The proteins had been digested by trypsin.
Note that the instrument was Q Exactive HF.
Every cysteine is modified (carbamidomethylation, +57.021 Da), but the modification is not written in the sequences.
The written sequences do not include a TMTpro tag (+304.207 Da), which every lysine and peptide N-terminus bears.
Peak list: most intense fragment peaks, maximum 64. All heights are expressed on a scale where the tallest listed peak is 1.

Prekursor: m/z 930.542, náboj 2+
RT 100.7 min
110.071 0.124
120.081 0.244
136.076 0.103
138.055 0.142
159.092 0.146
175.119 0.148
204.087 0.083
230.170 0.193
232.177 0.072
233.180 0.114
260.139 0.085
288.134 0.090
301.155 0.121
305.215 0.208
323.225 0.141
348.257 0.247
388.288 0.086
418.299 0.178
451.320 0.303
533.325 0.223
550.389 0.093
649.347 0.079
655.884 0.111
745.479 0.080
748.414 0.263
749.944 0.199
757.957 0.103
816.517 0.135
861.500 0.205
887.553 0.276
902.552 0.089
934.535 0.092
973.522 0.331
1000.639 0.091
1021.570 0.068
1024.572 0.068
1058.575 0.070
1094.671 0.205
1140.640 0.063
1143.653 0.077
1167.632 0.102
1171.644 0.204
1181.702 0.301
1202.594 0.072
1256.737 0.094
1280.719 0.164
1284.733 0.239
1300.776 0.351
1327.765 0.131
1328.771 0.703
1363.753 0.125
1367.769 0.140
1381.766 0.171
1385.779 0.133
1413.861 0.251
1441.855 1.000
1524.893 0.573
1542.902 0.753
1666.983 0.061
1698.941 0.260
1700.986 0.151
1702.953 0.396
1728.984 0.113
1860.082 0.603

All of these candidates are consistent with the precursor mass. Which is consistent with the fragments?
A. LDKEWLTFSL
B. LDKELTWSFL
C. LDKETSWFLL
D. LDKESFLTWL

Candidate D, LDKESFLTWL. Count the b and y ions that match: 5 for A, 5 for B, 5 for C and 9 for D.

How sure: near certain
Assignments: 120.08 imm F, 159.09 imm W, 305.22 cleaved tag, 418.30 b(1), 533.33 b(2), 655.88 b(6)-H2O++, 1094.67 b(4), 1181.70 b(5), 1300.78 a(6), 1327.77 y(8), 1328.77 b(6), 1413.86 a(7), 1441.86 b(7), 1524.89 b(8)-H2O, 1542.90 b(8), 1700.99 a(9), 1728.98 b(9), 1860.08 parent